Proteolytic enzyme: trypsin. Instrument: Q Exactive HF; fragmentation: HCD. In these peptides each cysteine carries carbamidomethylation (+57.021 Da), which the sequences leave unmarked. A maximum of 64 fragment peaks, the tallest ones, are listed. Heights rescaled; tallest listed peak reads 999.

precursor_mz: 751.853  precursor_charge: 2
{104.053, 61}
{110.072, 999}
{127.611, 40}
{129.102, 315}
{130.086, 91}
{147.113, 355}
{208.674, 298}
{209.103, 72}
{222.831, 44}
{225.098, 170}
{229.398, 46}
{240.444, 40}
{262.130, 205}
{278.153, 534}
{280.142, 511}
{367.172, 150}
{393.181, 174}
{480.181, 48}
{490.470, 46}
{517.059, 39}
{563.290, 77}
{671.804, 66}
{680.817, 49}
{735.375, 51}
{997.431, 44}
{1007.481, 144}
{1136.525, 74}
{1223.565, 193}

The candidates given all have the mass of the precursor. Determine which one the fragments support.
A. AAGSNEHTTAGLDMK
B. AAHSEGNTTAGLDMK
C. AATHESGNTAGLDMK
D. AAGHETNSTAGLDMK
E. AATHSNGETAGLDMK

Candidate B.

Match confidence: 99%
Labelled peaks:
147.11	y1
278.15	y2
393.18	y3
563.29	y5
735.38	y7
1007.48	y10
1136.53	y11
1223.57	y12
680.82	y13++
280.14	b3
367.17	b4
997.43	b11
129.10	y1-H2O
130.09	y1-NH3
671.80	y13-H2O++
262.13	b3-H2O
209.10	AH internal
225.10	HS internal
104.05	immonium M
110.07	immonium H